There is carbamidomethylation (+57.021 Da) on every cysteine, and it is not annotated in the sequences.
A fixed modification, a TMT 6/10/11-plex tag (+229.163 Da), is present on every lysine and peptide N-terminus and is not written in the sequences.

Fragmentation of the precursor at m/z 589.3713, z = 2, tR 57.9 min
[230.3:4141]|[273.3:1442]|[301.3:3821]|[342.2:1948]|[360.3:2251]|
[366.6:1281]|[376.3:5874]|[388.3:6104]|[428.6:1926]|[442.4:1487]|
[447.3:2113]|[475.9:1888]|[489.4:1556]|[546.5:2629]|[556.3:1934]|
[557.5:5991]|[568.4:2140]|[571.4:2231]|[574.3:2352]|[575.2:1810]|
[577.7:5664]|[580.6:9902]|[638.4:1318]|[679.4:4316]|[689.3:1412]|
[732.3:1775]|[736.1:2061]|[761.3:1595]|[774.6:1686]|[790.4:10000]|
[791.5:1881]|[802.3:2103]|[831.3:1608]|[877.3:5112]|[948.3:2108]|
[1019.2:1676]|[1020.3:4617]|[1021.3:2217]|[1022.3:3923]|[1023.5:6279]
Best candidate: ASPFGIK
Confidence in the match: secure
Runners-up: none close
Chemical formula: C50[13C]8H94N10[15N]2O13
Theoretical neutral mass: 1176.7272 Da
Precursor mass error: +0.7 ppm
Matched intensity: 43%
Bond coverage: 5 of 6
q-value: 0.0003
Species: Homo sapiens
Order taken from the database: P3-F4
Assigned peaks:
  273.3 a1
  301.3 b1
  360.3 a2
  376.3 y1
  388.3 b2
  489.4 y2
  546.5 y3
  580.6 p-18^2
  689.3 b5
  774.6 a6
  790.4 y5
  791.5 y5+i
  877.3 y6

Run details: The sample under study is from Homo sapiens. Sample conditions: run type: fraction series; material: hiPSC-derived pancreatic endocrine cells and adult pancreatic islets (mixed in TMT pool); extract: basic pH reversed-phase peptide fraction. Enzymatic digestion was performed using trypsin. Recorded with CID fragmentation (instrument: Orbitrap Fusion). MS2 resolution: low (0.5 m/z tolerance).